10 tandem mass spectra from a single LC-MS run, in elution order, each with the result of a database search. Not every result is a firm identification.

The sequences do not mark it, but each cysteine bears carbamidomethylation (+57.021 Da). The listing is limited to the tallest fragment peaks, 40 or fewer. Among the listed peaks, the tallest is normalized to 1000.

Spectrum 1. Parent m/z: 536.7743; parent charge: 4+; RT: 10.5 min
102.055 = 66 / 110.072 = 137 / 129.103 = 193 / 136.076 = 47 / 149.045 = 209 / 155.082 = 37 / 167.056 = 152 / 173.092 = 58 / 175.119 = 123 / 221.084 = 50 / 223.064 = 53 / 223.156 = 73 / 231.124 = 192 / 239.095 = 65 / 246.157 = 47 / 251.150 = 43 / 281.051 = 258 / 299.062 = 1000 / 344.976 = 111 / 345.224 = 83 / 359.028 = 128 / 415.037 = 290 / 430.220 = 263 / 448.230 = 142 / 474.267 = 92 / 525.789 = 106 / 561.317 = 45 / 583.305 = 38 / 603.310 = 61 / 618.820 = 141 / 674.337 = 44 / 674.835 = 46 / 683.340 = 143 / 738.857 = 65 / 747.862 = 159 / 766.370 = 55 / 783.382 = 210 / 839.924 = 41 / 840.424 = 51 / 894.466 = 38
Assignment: EAKHIAEEADRKYEEVAR
Certainty: secure
Calculated monoisotopic mass: 2143.0658 Da
Precursor mass error: +1.1 ppm
Intensity explained: 40%
Backbone bonds with an ion: 14 of 17
Assignments: 102.055 a1; 110.072 H immonium; 136.076 Y immonium; 173.092 a2; 175.119 y1; 246.157 y2; 345.224 y3; 448.230 b4-H2O; 474.267 y4; 525.789 y8++; 561.317 b5-H2O; 583.305 y9++; 603.310 y5; 618.820 y10++; 674.337 y11-H2O++; 674.835 y11-NH3++; 683.340 y11++; 738.857 y12-H2O++; 747.862 y12++; 766.370 y6; 783.382 y13++; 839.924 y14++; 840.424 y14++ M+1; 894.466 y7

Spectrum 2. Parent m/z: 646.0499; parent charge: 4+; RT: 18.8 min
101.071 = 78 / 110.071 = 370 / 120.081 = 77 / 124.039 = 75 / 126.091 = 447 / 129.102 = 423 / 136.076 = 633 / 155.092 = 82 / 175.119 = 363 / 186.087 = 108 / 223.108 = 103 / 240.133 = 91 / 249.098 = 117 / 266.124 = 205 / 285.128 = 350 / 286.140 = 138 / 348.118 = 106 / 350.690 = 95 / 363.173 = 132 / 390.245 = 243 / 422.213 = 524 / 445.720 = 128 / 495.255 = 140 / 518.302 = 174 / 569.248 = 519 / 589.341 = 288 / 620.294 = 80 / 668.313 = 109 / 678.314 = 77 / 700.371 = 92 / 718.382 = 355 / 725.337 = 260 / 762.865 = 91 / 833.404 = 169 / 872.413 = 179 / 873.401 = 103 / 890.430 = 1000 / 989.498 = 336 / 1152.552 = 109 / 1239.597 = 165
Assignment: HQGVMVGMGQKDCYVGDEAQSKR with an M+1 precursor
Certainty: probable
Calculated monoisotopic mass: 2579.1679 Da
Intensity explained: 65%
Backbone bonds with an ion: 11 of 22
Protein: Beta-actin-like protein 2 (ACTBL2, Q562R1)
Assignments: 101.071 Q immonium; 110.071 H immonium; 136.076 Y immonium; 175.119 y1; 186.087 int QG; 240.133 y6+++; 249.098 b2-NH3; 266.124 b2; 350.690 y6-H2O++; 390.245 y3; 422.213 b4; 445.720 y8++; 495.255 y9++; 518.302 y4; 589.341 y5; 700.371 y6-H2O; 718.382 y6; 833.404 y7; 872.413 y8-H2O; 873.401 y8-NH3; 890.430 y8; 989.498 y9; 1152.552 y10

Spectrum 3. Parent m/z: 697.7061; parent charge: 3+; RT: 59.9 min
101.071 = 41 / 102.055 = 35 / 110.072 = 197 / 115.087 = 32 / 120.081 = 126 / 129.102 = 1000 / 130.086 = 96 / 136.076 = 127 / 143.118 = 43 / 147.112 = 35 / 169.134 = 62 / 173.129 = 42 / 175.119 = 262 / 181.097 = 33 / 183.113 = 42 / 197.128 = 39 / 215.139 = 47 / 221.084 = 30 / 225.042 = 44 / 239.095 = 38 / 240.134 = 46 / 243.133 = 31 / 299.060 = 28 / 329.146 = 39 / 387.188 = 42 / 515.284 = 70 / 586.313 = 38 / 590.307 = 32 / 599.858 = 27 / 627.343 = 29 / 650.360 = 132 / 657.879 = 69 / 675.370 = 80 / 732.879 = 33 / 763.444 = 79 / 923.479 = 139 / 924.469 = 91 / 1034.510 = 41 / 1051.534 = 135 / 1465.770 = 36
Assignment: KAVNDVN[Deamidated]GLKQCLAEFKR
Certainty: probable
Calculated monoisotopic mass: 2090.0943 Da
Precursor mass error: +1.1 ppm
Intensity explained: 34%
Backbone bonds with an ion: 7 of 17
Protein: Probable rRNA-processing protein EBP2 (EBNA1BP2, Q99848)
Assignments: 101.071 Q immonium; 102.055 E immonium; 120.081 F immonium; 175.119 y1; 183.113 b2-NH3; 329.146 int VND; 627.343 b6; 650.360 y5; 675.370 y11++; 732.879 y12++; 763.444 y6; 923.479 y7; 1034.510 y8-NH3; 1051.534 y8

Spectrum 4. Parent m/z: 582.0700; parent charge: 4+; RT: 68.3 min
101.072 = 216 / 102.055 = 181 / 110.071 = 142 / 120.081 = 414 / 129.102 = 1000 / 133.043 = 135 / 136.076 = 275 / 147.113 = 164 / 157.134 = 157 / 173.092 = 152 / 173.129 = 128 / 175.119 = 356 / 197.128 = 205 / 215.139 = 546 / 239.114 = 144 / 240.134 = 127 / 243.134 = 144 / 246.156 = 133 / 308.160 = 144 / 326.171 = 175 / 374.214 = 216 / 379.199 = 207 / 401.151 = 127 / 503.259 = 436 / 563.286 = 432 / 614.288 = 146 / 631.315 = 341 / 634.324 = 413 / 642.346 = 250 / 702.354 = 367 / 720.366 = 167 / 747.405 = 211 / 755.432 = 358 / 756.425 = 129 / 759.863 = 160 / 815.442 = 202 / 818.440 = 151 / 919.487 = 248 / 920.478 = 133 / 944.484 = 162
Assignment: LKAEAELLQQQKELAQEQAR with an M+1 precursor
Certainty: probable
Calculated monoisotopic mass: 2323.2496 Da
Intensity explained: 36%
Backbone bonds with an ion: 10 of 19
Protein: Plectin (PLEC, Q15149)
Assignments: 101.072 Q immonium; 102.055 E immonium; 175.119 y1; 246.156 y2; 374.214 y3; 503.259 y4; 614.288 y5-NH3; 631.315 y5; 642.346 b6; 702.354 y6; 720.366 y12-NH3++; 755.432 b7; 815.442 y7; 944.484 y8

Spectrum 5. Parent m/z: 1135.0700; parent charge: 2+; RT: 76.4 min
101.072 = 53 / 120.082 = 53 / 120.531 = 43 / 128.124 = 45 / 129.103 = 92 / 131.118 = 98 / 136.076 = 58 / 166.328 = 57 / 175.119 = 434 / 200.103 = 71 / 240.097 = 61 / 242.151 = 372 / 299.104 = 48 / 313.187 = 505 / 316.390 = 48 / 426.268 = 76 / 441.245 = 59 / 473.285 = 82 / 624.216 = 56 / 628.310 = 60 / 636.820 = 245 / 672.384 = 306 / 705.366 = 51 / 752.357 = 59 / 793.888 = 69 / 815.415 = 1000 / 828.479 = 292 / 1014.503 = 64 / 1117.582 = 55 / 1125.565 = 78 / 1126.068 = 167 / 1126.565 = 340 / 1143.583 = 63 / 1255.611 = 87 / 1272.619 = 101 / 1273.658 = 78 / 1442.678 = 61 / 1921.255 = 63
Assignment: IQALQQQADEAEDRAQGLQR with an M+1 precursor
Certainty: probable
Calculated monoisotopic mass: 2267.1254 Da
Intensity explained: 62%
Backbone bonds with an ion: 10 of 19
Protein: Tropomyosin alpha-4 chain (TPM4, P67936)
Assignments: 101.072 Q immonium; 175.119 y1; 200.103 int QA; 242.151 b2; 313.187 b3; 426.268 b4; 441.245 int QALQ; 473.285 y4; 628.310 y11-NH3++; 636.820 y11++; 672.384 y6; 793.888 y14++; 828.479 y7; 1125.565 b10; 1126.068 p-NH3++; 1126.565 y10-NH3; 1143.583 y10; 1255.611 y11-NH3; 1272.619 y11

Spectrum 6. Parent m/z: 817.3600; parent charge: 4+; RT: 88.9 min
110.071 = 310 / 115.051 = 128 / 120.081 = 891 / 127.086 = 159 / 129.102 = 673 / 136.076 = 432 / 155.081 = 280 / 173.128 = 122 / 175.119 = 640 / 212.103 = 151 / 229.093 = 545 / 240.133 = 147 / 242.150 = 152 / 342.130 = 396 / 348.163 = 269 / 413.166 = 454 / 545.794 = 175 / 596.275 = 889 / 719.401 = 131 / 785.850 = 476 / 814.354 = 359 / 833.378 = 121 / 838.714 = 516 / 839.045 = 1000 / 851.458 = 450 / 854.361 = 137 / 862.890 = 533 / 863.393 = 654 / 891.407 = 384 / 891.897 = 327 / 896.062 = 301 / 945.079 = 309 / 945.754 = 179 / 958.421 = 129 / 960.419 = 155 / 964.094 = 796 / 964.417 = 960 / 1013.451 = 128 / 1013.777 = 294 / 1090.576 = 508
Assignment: GGNFGFGDSRGGGGNFGPGPGSNFRGGSDGYGSGR with an M+1 precursor
Certainty: probable
Calculated monoisotopic mass: 3264.4106 Da
Intensity explained: 63%
Backbone bonds with an ion: 12 of 34
Protein: Heterogeneous nuclear ribonucleoproteins A2/B1 (HNRNPA2B1, P22626)
Assignments: 115.051 b2; 120.081 F immonium; 127.086 int GP-CO; 136.076 Y immonium; 155.081 int GP; 175.119 y1; 212.103 int GPG; 229.093 b3; 596.275 y6; 785.850 y16++; 814.354 y17++; 838.714 y27+++; 839.045 y27+++ M+1; 854.361 y18-NH3++; 862.890 y18++; 863.393 y18++ M+1; 891.407 y19++; 896.062 y29+++; 945.079 y30+++; 960.419 b22-NH3++; 964.094 b31+++; 1013.451 y21-NH3++

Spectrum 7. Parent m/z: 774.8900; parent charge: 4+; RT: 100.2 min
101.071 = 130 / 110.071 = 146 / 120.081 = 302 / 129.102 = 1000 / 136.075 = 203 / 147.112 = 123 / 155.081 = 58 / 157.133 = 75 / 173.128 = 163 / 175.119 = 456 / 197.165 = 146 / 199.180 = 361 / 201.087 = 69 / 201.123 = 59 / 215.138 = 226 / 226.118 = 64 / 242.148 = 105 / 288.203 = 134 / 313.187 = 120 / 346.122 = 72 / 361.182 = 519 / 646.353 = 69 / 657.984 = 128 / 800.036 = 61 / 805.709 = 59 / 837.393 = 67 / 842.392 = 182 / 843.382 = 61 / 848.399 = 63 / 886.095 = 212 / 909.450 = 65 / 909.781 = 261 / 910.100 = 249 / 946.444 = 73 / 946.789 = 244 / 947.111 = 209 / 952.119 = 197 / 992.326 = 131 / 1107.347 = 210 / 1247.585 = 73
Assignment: KIQALQQQADEAEDRAQGLQRELDGER with an M+1 precursor
Certainty: outside chance
Other possibilities: KIQALQQ[Deamidated]QADEAEDRAQGLQRELDGER (outside chance); KIQ[Deamidated]ALQQQADEAEDRAQGLQRELDGER (outside chance); KIQALQQQ[Deamidated]ADEAEDRAQGLQRELDGER (outside chance)
Assignments for the leading candidate: 101.071 Q immonium; 175.119 y1; 361.182 y3; 657.984 y17+++; 909.450 y24+++; 909.781 y24+++ M+1; 952.119 y25+++

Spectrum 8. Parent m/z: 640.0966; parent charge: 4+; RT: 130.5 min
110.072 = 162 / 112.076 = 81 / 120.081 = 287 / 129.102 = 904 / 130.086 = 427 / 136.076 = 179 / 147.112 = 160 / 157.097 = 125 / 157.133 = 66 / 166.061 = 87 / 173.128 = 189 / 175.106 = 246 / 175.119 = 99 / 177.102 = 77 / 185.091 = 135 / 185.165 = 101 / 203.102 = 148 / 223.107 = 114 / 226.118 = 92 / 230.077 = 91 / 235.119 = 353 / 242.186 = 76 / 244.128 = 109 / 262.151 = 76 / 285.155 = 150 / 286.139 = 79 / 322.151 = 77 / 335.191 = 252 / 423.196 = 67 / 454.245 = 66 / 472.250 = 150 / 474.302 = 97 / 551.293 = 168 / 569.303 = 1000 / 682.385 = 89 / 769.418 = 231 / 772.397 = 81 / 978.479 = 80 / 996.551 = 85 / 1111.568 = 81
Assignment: TTTGN[Deamidated]KVFGALKGAVDGGLSIPHSTK
Certainty: probable
Calculated monoisotopic mass: 2556.3548 Da
Precursor mass error: +1.0 ppm
Intensity explained: 79%
Backbone bonds with an ion: 10 of 25
Protein: Large ribosomal subunit protein uL18 (RPL5, P46777)
Assignments: 110.072 H immonium; 120.081 F immonium; 129.102 y1-H2O; 130.086 y1-NH3; 147.112 y1; 175.106 a2; 185.091 b2-H2O; 203.102 b2; 230.077 int DGG; 235.119 int PH; 242.186 int LK; 244.128 int N[Deamidated]K; 285.155 y5++; 286.139 b3-H2O; 322.151 int PHS; 335.191 y3; 423.196 int PHST; 454.245 y4-H2O; 472.250 y4; 551.293 y5-H2O; 569.303 y5; 682.385 y6; 769.418 y7; 978.479 b10; 996.551 y10; 1111.568 y11

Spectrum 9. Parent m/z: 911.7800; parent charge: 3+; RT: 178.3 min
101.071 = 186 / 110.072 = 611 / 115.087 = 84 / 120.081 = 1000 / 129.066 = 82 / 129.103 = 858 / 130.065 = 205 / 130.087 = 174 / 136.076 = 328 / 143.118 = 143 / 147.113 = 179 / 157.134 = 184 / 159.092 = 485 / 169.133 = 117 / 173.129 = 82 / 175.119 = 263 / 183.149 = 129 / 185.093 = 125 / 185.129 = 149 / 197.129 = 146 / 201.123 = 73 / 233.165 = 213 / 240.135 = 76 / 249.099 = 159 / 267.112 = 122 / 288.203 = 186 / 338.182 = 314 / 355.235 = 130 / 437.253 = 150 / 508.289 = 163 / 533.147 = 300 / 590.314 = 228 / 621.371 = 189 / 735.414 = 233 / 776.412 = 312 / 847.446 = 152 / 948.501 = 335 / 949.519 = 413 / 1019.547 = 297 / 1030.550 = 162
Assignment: VTHVALNPCCDWFLATASVDQTVK with an M+1 precursor
Certainty: probable
Calculated monoisotopic mass: 2731.3098 Da
Intensity explained: 65%
Backbone bonds with an ion: 11 of 23
Protein: DNA damage-binding protein 2 (DDB2, Q92466)
Assignments: 101.071 Q immonium; 110.072 H immonium; 120.081 F immonium; 129.103 y1-H2O; 130.087 y1-NH3; 147.113 y1; 157.134 int AL-CO; 159.092 W immonium; 173.129 a2; 185.129 int AL; 201.123 b2; 338.182 b3; 437.253 b4; 508.289 b5; 533.147 int PCCD; 590.314 y5; 621.371 b6; 735.414 b7; 776.412 y7; 847.446 y8; 948.501 y9

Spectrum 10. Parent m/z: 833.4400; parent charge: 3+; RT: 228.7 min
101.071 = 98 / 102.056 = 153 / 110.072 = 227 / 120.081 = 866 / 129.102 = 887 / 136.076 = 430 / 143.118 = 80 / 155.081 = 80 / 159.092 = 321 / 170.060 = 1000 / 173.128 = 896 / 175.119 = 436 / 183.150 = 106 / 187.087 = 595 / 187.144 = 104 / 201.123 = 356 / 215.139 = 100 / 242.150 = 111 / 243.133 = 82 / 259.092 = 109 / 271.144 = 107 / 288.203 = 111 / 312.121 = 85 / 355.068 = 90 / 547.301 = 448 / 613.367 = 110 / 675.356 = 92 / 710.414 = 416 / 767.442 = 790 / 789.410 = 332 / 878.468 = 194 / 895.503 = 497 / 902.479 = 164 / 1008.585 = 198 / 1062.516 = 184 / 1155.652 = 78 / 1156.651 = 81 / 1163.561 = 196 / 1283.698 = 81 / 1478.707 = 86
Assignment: SLEEAQEWLKQFIQGPPEVIR with an M+1 precursor
Certainty: probable
Calculated monoisotopic mass: 2496.3013 Da
Intensity explained: 53%
Backbone bonds with an ion: 9 of 20
Protein: Ethylmalonyl-CoA decarboxylase (ECHDC1, Q9NTX5)
Assignments: 101.071 Q immonium; 102.056 E immonium; 120.081 F immonium; 155.081 int GP; 159.092 W immonium; 173.128 a2; 175.119 y1; 201.123 b2; 215.139 int LE-CO; 242.150 int IQ; 243.133 int LE; 259.092 int EE; 288.203 y2; 613.367 y5; 710.414 y6; 767.442 y7; 878.468 y8-NH3; 895.503 y8; 1008.585 y9; 1155.652 y10; 1156.651 y10 M+1

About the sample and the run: Origin (species): Homo sapiens. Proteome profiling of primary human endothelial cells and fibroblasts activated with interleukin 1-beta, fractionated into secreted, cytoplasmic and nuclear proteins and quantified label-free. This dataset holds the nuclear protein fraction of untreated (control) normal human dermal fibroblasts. The peptides come from proteins digested with trypsin. Note that fragmentation was by HCD.